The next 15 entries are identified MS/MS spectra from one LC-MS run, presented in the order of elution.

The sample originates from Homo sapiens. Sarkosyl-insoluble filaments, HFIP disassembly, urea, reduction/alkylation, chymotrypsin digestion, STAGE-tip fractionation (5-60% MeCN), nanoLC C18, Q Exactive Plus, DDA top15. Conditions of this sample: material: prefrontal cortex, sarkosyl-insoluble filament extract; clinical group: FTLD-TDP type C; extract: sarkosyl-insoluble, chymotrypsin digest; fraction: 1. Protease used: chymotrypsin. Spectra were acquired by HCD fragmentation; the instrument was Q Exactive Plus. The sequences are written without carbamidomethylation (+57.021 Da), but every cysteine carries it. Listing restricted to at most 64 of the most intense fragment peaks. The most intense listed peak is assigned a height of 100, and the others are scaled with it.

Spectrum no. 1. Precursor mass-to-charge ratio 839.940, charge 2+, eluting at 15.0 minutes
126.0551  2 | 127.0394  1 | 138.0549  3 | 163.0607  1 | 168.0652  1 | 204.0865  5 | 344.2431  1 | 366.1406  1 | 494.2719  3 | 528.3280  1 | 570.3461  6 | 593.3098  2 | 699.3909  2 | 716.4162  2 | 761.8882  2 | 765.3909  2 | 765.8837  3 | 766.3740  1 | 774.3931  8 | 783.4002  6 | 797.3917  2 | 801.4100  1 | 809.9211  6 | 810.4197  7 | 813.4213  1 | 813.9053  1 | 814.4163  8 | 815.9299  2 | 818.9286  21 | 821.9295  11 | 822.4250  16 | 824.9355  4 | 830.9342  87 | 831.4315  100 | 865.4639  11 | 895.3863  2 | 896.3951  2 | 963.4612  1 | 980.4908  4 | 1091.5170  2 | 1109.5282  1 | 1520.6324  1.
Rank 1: RAVSREDSQRPGAHL
Probability correct: 90%
Peaks accounted for:
494.2719	y5
570.3461	b5
593.3098	b10++
699.3909	b6
761.8882	y14++
765.3909	b14-H2O++
765.8837	b14-NH3++
774.3931	b14++
797.3917	b7-NH3
814.4163	b7
830.9342	p-H2O++
831.4315	p-NH3++
865.4639	y8
963.4612	y9-NH3
980.4908	y9
1091.5170	y10-H2O
1109.5282	y10

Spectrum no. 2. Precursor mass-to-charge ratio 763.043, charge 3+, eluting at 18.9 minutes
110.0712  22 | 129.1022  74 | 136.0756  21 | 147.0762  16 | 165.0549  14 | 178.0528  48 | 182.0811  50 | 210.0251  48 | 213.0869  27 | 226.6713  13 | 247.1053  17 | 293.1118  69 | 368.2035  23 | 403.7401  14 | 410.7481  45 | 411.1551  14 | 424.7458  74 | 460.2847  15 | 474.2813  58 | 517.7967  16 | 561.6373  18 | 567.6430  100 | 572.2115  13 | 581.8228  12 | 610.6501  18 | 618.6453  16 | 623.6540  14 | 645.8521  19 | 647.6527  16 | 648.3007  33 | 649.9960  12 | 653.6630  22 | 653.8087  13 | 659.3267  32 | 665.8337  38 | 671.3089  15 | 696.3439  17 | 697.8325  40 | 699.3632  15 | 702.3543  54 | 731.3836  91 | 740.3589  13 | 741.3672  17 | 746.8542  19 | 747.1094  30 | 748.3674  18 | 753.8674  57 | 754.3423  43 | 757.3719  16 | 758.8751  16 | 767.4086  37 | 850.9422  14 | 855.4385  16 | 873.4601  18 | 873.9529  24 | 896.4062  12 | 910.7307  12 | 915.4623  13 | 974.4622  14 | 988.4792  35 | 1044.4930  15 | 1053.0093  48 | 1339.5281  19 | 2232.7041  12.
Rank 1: KARNQHLVSQQKDPDTEEY as its M+1 isotope
Probability correct: 99%
Peaks accounted for:
110.0712	immonium H
136.0756	immonium Y
182.0811	y1
293.1118	y2-H2O
368.2035	b6++
424.7458	b7++
474.2813	b8++
517.7967	b9++
581.8228	b10++
645.8521	b11++
767.4086	b13++
873.4601	b15++
915.4623	b16-NH3++
1044.4930	b18-NH3++
1053.0093	b18++

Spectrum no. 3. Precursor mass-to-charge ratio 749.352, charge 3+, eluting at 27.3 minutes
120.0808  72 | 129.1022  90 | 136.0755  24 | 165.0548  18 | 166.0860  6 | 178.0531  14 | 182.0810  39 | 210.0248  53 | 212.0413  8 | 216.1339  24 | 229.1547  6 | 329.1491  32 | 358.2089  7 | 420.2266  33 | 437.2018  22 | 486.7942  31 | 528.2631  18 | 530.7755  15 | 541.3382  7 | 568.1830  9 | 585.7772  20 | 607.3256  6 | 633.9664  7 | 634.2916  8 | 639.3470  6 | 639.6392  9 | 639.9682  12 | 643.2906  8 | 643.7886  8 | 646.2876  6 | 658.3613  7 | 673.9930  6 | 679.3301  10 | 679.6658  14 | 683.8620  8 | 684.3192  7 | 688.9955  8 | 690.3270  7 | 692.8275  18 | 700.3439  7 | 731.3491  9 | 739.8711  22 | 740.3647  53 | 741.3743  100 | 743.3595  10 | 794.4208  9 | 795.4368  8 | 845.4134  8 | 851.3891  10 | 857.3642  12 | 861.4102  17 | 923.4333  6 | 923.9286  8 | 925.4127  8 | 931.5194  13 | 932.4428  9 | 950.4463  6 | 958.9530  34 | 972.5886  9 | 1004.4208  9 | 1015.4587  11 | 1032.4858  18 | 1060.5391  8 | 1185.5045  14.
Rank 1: SKAAMKEDAKPSKDNEDAFY as its M+1 isotope
Probability correct: 90%
Peaks accounted for:
120.0808	immonium F
136.0755	immonium Y
182.0810	y1
216.1339	b2
329.1491	y2
358.2089	b4
530.7755	b10++
692.8275	y12++
861.4102	b8
923.4333	b17++
923.9286	b17++ isotope
932.4428	b9
950.4463	b18-NH3++
958.9530	b18++
1015.4587	y18++
1032.4858	b19++
1060.5391	b10
1185.5045	y10

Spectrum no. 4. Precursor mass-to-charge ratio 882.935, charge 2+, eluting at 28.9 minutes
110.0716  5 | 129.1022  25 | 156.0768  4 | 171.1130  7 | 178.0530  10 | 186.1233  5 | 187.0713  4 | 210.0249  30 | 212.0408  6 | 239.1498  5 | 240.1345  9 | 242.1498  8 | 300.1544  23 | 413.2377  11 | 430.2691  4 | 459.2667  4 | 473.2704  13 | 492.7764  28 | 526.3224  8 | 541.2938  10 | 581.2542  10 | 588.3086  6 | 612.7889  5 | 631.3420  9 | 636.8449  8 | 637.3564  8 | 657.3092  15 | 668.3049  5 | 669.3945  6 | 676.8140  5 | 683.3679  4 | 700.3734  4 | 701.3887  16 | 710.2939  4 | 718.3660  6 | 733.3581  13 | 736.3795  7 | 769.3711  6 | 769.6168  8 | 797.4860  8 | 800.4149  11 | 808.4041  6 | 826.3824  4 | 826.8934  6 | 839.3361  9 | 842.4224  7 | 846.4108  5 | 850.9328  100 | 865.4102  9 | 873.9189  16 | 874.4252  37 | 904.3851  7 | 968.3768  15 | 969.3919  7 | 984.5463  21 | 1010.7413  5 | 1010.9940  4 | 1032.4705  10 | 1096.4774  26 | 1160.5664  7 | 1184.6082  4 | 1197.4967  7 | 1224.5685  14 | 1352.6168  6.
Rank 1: LGELQKKEEEMRQM(+15.99)
Probability correct: 85%
Alternative assignments: LGELQKKEEEM(+15.99)RQM, 10%
The fragments leave the site open.
Peaks accounted for under the best match:
171.1130	b2
300.1544	b3
413.2377	b4
541.2938	b5
581.2542	y4
612.7889	y9++
668.3049	y10-NH3++
669.3945	b6
676.8140	y10++
710.2939	y5
733.3581	y11++
736.3795	b12++
797.4860	b7
800.4149	b13++
826.3824	y13++
839.3361	y6
850.9328	p-CH4SO++
873.9189	p-H2O++
874.4252	p-NH3++
904.3851	y7-CH4SO
968.3768	y7
1032.4705	y8-CH4SO
1096.4774	y8
1160.5664	y9-CH4SO
1184.6082	b10
1224.5685	y9
1352.6168	y10

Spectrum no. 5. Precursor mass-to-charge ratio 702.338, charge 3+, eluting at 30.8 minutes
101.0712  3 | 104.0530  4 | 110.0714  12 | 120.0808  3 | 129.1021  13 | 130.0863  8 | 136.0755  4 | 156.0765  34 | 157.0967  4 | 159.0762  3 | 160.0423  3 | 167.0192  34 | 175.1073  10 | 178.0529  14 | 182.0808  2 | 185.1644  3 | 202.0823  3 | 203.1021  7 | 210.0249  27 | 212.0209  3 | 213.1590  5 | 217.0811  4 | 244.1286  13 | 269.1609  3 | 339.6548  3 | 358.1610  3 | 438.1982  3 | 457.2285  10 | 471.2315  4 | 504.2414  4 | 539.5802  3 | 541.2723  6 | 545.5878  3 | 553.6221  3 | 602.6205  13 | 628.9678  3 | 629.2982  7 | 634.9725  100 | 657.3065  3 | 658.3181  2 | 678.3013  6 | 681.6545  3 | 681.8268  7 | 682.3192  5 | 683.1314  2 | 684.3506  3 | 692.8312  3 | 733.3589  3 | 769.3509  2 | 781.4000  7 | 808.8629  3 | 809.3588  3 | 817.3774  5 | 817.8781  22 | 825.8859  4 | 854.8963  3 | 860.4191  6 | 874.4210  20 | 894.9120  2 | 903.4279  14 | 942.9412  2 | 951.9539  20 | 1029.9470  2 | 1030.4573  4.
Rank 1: TTPPQDSSQRLTHDASNIH
Probability correct: 90%
Peaks accounted for:
101.0712	immonium Q
110.0714	immonium H
156.0765	y1
175.1073	a2
203.1021	b2
269.1609	y2
438.1982	int(PPQD)
541.2723	y5
602.6205	y16+++
634.9725	y17+++
733.3589	y13++
854.8963	y15++
894.9120	y16-NH3++
903.4279	y16++
942.9412	y17-H2O++
951.9539	y17++

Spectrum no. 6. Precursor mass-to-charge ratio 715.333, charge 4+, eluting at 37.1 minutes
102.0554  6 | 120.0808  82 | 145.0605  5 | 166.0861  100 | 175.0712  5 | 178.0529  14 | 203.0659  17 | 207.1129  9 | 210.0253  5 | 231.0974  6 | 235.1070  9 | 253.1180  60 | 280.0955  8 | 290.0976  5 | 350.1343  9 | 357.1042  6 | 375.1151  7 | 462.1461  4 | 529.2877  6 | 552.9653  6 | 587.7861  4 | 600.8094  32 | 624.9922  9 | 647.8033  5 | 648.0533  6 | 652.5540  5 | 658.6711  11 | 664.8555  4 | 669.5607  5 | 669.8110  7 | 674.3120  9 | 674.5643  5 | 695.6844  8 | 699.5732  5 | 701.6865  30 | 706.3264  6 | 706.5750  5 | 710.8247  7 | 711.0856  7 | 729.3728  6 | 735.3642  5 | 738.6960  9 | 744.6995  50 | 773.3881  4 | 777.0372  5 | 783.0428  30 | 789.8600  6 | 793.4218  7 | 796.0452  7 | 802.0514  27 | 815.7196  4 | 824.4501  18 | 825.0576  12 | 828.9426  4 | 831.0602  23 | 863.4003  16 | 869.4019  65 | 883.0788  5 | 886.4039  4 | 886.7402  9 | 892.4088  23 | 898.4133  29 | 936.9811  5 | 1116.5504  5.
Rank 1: RAGVYPERVGDKEKASETEEN(+0.98)GSDSF
Probability correct: 85%
Peaks accounted for:
102.0554	immonium E
120.0808	immonium F
145.0605	int(GS)
166.0861	y1
175.0712	int(SD-CO)
203.0659	int(SD)
231.0974	int(ET)
235.1070	y2-H2O
253.1180	y2
290.0976	int(SDS)
350.1343	y3-H2O
375.1151	int(N(+0.98)GSD)
529.2877	b14+++
552.9653	b15+++
600.8094	b11++
624.9922	b17+++
658.6711	b18+++
664.8555	b12++
701.6865	b19+++
710.8247	p-H2O++++
729.3728	b13++
744.6995	b20+++
773.3881	b7
783.0428	b21+++
793.4218	b14++
802.0514	b22+++
828.9426	b15++
831.0602	b23+++
869.4019	b24+++
898.4133	b25+++
936.9811	b17++
1116.5504	b20++

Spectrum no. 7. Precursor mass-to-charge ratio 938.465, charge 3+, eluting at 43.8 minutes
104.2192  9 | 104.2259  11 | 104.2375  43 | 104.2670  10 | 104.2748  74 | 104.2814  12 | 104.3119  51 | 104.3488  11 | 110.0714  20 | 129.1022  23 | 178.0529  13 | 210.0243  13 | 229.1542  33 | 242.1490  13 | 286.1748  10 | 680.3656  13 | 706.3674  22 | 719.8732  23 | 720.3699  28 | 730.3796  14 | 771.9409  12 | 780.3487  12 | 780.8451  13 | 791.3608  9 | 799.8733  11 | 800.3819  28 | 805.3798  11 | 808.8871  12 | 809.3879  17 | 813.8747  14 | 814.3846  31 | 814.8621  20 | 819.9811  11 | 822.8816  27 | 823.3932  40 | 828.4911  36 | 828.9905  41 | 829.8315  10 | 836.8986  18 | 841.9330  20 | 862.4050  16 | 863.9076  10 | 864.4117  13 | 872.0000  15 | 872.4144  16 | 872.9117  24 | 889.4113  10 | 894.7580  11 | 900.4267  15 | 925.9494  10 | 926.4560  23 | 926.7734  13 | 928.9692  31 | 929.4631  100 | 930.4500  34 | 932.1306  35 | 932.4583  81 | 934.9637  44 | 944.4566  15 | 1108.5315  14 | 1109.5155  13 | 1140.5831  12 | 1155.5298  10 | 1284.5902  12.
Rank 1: LQRLQEEKDRDRDADQESNISGPL as its M+1 isotope
Probability correct: 90%
Peaks accounted for:
229.1542	y2
242.1490	b2
286.1748	y3
706.3674	b11++
836.8986	y15++
841.9330	b13++
925.9494	b15-H2O++
926.4560	y9-H2O
932.1306	p-H2O+++
932.4583	p-NH3+++
934.9637	b15++
944.4566	y9
1140.5831	b9
1155.5298	b19-NH3++

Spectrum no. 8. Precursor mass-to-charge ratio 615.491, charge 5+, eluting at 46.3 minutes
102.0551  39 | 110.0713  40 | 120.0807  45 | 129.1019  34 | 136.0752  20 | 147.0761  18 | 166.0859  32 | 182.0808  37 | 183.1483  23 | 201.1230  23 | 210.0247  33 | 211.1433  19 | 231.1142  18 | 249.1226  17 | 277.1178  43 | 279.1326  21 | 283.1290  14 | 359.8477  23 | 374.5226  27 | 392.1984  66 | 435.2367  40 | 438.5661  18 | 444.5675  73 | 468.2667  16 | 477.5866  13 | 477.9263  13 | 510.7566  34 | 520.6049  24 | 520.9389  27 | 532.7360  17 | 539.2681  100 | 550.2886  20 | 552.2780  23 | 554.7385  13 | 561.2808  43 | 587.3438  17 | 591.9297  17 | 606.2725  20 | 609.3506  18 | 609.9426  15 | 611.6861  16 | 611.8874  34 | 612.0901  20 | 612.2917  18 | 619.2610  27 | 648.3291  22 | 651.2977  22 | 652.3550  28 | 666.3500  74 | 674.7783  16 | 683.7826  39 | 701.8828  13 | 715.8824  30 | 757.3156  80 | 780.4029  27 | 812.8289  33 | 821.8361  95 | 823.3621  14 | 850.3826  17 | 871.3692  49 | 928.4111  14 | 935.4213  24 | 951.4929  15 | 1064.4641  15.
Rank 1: REGAQANRHTPLVEFEEEESDKRESE as its M+1 isotope
Probability correct: 90%
Peaks accounted for:
102.0551	immonium E
110.0713	immonium H
120.0807	immonium F
183.1483	int(PL-CO)
211.1433	int(PL)
249.1226	int(EF-CO)
277.1178	int(EF)
374.5226	b10+++
444.5675	b12+++
477.5866	b13+++
510.7566	b9++
520.6049	b14+++
520.9389	b14+++ isotope
552.2780	b10-H2O++
554.7385	y9++
561.2808	b10++
611.6861	p-H2O^5
611.8874	p-NH3^5
612.0901	p-NH3^5 isotope
612.2917	p-NH3^5 2nd isotope
619.2610	y10++
648.3291	y5
651.2977	y16+++
666.3500	b12++
674.7783	y11-H2O++
683.7826	y11++
715.8824	b13++
757.3156	y12++
780.4029	b14++
812.8289	y13-H2O++
821.8361	y13++
850.3826	y7
871.3692	y14++

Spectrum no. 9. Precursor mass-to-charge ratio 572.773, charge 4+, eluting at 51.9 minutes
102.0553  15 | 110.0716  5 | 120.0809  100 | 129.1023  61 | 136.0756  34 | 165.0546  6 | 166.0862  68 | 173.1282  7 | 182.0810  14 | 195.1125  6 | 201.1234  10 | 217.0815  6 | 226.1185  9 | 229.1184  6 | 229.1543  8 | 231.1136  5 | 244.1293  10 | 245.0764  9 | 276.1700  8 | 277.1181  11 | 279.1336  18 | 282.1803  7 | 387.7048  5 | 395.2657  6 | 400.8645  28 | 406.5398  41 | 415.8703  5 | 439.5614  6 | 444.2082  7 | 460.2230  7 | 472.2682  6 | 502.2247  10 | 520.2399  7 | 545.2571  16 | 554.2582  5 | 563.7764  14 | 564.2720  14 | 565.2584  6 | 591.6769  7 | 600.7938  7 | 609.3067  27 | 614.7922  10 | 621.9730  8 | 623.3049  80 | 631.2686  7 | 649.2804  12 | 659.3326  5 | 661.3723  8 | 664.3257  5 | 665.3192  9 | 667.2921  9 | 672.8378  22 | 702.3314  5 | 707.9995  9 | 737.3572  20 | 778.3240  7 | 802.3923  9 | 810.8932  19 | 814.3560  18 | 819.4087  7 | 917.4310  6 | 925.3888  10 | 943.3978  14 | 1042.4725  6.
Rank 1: KDAEGKSRGCGVVEFKDEEF as its M+1 isotope
Probability correct: 90%
Peaks accounted for:
102.0553	immonium E
120.0809	immonium F
166.0862	y1
201.1234	int(VE-CO)
217.0815	int(DE-CO)
226.1185	b2-H2O
229.1184	int(VE)
244.1293	b2
245.0764	int(DE)
276.1700	int(FK)
277.1181	y2-H2O
415.8703	b12+++
444.2082	b4
520.2399	int(EFKD)
545.2571	b10++
565.2584	b11-NH3++
614.7922	b12-NH3++
621.9730	b17+++
623.3049	b12++
649.2804	y5-H2O
664.3257	b13-NH3++
667.2921	y5
672.8378	b13++
707.9995	b19+++
737.3572	b14++
810.8932	b15++
814.3560	y6
925.3888	y7-H2O
943.3978	y7
1042.4725	y8

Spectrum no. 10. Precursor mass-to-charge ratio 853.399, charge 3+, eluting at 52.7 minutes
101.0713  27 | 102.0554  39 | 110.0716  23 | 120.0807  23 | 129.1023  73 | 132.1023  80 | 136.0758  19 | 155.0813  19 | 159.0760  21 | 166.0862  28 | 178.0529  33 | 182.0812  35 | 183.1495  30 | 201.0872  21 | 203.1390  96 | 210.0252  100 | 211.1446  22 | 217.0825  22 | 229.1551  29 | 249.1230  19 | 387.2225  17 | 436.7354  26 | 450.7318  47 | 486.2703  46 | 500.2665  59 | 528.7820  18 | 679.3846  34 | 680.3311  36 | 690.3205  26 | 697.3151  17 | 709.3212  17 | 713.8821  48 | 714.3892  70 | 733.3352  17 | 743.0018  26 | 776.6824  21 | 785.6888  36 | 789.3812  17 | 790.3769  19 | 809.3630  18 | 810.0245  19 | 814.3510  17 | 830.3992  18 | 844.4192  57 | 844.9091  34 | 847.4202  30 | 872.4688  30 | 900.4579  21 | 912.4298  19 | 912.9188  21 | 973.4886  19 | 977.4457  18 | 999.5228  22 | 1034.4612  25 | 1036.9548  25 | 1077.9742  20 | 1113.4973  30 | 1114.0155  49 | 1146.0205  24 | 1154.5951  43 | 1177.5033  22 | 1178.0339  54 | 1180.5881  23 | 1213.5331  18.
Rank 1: M(+15.99)REKEPIVGSTDYGKDEDSAEAL as its M+2 isotope
Probability correct: 90%
Peaks accounted for:
102.0554	immonium E
132.1023	y1
136.0758	immonium Y
203.1390	y2
450.7318	b7++
500.2665	b8++
528.7820	b9++
680.3311	b12++
690.3205	b5
790.3769	b14++
872.4688	a7
900.4579	b7
977.4457	y9
999.5228	b8
1034.4612	y10

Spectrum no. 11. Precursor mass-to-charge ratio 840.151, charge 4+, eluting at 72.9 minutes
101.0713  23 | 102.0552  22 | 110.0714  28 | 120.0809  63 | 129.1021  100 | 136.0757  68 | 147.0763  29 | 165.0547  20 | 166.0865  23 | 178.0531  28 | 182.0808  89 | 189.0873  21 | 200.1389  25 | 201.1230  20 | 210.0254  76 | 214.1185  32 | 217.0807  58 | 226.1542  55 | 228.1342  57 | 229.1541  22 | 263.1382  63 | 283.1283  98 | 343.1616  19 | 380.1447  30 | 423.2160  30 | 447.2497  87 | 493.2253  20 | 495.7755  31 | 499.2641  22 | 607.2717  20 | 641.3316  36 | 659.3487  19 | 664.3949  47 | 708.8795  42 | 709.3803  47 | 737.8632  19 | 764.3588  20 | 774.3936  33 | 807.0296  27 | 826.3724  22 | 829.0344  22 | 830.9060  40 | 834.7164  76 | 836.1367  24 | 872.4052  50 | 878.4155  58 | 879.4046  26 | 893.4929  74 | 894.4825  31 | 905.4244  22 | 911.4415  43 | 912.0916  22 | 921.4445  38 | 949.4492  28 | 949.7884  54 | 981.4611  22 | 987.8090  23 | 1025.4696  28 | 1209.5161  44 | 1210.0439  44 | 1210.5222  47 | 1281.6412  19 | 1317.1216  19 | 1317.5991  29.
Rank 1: HSRSKSPLPPEEEAKDEEEDQTLVNLDTY as its M+1 isotope
Probability correct: 90%
Peaks accounted for:
101.0713	immonium Q
102.0552	immonium E
110.0714	immonium H
136.0757	immonium Y
182.0808	y1
283.1283	y2
343.1616	int(NLD)
380.1447	y3-H2O
447.2497	b8++
493.2253	y4-H2O
495.7755	b9++
607.2717	y5-H2O
737.8632	b13++
764.3588	b20+++
807.0296	b21+++
878.4155	b23+++
893.4929	b8
911.4415	b24+++
921.4445	y8-NH3
949.4492	b25+++
949.7884	b25+++ isotope
1025.4696	b27+++
1210.0439	b21++
1317.1216	b23++

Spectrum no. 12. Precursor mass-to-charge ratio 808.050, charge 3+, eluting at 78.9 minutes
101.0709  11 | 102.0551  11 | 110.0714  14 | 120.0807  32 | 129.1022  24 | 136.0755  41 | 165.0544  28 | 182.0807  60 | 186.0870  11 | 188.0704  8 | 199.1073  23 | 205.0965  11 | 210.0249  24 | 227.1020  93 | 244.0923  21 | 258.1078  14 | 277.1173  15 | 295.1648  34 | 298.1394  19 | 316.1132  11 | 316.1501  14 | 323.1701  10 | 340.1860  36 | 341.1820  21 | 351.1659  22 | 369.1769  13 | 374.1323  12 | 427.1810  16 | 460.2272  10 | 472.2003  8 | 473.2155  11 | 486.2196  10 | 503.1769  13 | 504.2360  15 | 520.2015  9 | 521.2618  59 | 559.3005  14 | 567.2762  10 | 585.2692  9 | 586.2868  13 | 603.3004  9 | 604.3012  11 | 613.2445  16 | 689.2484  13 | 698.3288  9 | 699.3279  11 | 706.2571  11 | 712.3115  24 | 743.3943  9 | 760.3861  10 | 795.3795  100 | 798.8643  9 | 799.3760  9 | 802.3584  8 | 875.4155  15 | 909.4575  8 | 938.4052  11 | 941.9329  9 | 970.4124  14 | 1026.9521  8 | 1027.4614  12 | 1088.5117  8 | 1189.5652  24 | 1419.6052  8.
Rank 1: GQTGKISATEDTPEAEGEVPELY as its M+1 isotope
Probability correct: 90%
Peaks accounted for:
101.0709	immonium Q
102.0551	immonium E
136.0755	immonium Y
182.0807	y1
186.0870	b2
258.1078	int(AEG)
295.1648	y2
298.1394	int(PEA)
316.1132	int(EGE)
340.1860	int(PEL)
427.1810	int(PEAE)
521.2618	y4
586.2868	b12-H2O++
613.2445	int(PEAEGE)
699.3279	b14-H2O++
799.3760	b16-H2O++
941.9329	b19-H2O++
1088.5117	b11
1189.5652	b12

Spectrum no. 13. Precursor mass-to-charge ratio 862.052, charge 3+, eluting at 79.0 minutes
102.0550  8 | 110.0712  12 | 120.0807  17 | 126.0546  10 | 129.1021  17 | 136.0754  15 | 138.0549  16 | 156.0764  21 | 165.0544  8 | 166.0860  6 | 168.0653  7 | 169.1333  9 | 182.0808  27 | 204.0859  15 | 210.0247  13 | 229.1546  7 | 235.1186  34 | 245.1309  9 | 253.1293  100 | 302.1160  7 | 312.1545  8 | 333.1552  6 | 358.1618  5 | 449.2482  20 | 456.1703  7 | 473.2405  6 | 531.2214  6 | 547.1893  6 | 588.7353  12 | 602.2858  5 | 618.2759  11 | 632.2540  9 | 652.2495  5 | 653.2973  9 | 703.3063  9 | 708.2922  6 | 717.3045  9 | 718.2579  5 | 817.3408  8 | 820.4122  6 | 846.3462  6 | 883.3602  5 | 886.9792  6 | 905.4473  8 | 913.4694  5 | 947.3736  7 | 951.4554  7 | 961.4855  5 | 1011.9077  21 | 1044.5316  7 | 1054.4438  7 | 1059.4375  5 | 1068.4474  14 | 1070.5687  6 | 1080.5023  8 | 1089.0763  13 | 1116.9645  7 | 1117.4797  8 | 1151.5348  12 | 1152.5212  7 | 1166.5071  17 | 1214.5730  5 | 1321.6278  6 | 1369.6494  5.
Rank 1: CDRDGNKSQDSGIAEMEELPVPH
Probability correct: 99%
Peaks accounted for:
102.0550	immonium E
110.0712	immonium H
156.0764	y1
235.1186	y2-H2O
253.1293	y2
449.2482	y4
531.2214	b9++
547.1893	b4
588.7353	b10++
632.2540	b11++
652.2495	b12-NH3++
708.2922	b13-H2O++
717.3045	b13++
718.2579	b6
817.3408	b15++
820.4122	y7
846.3462	b7
947.3736	b17++
951.4554	y8
1011.9077	b18++
1059.4375	b19-H2O++
1068.4474	b19++
1080.5023	y9
1116.9645	b20++
1151.5348	y10
1166.5071	b21++
1321.6278	y12

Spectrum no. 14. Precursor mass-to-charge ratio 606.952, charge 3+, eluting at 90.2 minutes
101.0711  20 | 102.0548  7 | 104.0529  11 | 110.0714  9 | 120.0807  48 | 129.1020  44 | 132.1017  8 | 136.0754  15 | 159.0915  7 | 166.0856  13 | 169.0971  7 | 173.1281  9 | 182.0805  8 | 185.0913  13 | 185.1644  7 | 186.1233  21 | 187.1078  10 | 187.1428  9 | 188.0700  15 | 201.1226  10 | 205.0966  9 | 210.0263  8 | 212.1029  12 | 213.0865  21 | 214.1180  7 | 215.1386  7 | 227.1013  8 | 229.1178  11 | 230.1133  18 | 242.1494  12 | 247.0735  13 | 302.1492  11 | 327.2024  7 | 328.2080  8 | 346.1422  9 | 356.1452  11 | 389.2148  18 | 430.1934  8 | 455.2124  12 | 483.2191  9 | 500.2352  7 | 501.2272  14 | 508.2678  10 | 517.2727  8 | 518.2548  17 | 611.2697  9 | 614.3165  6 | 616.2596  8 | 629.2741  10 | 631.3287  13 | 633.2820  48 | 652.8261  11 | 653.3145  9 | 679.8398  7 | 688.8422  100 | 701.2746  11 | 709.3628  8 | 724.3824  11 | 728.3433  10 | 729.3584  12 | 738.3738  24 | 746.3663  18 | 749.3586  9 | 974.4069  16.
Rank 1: VSSPEEVMDVIDEGKAN
Probability correct: 99%
Peaks accounted for:
102.0548	immonium E
104.0529	immonium M
169.0971	b2-H2O
187.1078	b2
346.1422	int(VMD)
356.1452	int(PEE)
389.2148	y4
430.1934	int(DEGK)
455.2124	int(PEEV)
500.2352	b5
501.2272	y5-NH3
518.2548	y5
611.2697	b6-H2O
616.2596	y6-NH3
629.2741	b6
633.2820	y6
701.2746	int(PEEVMD)
728.3433	b7
746.3663	y7
974.4069	b9

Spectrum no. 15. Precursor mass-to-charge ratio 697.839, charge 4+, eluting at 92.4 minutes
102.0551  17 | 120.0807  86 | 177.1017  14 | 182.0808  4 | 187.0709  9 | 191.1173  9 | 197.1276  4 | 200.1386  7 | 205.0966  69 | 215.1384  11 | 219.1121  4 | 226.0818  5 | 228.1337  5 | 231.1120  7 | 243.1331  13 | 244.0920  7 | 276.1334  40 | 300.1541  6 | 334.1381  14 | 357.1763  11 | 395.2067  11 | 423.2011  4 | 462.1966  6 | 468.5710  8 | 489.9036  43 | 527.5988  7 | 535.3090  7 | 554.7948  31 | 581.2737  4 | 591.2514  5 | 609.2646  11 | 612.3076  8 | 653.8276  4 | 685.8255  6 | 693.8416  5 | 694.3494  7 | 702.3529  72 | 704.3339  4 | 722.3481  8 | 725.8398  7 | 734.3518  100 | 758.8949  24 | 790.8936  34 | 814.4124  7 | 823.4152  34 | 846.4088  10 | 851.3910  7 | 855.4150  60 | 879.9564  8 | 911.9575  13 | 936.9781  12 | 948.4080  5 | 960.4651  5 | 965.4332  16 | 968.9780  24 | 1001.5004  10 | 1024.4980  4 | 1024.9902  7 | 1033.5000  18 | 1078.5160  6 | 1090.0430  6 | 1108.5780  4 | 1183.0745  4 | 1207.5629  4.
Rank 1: FGAFGEIENIELPM(+15.99)DTKTNERRGF as its M+1 isotope
Probability correct: 99%
Peaks accounted for:
102.0551	immonium E
120.0807	immonium F
177.1017	a2
187.0709	int(GE)
191.1173	int(AF-CO)
200.1386	int(NI-CO)
205.0966	b2
215.1384	int(EI-CO)
219.1121	int(AF)
226.0818	int(EN-H2O)
228.1337	int(NI)
243.1331	int(EI)
244.0920	int(EN)
276.1334	b3
300.1541	int(GEI)
334.1381	int(FGE)
357.1763	int(IEN)
395.2067	a4
423.2011	b4
489.9036	y12+++
527.5988	y13+++
535.3090	y4
554.7948	y9++
581.2737	a6
591.2514	b6-H2O
609.2646	b6
612.3076	y10++
653.8276	y11-CH4SO++
685.8255	y11++
694.3494	a7
702.3529	y12-CH4SO++
704.3339	b7-H2O
722.3481	b7
725.8398	y12-NH3++
734.3518	y12++
758.8949	y13-CH4SO++
790.8936	y13++
823.4152	y14-CH4SO++
846.4088	y14-H2O++
851.3910	b8
855.4150	y14++
879.9564	y15-CH4SO++
911.9575	y15++
936.9781	y16-CH4SO++
948.4080	b9-NH3
960.4651	y16-NH3++
965.4332	b9
968.9780	y16++
1001.5004	y17-CH4SO++
1024.4980	y17-H2O++
1024.9902	y17-NH3++
1033.5000	y17++
1078.5160	b10
1090.0430	y18++
1108.5780	y9
1183.0745	y20++
1207.5629	b11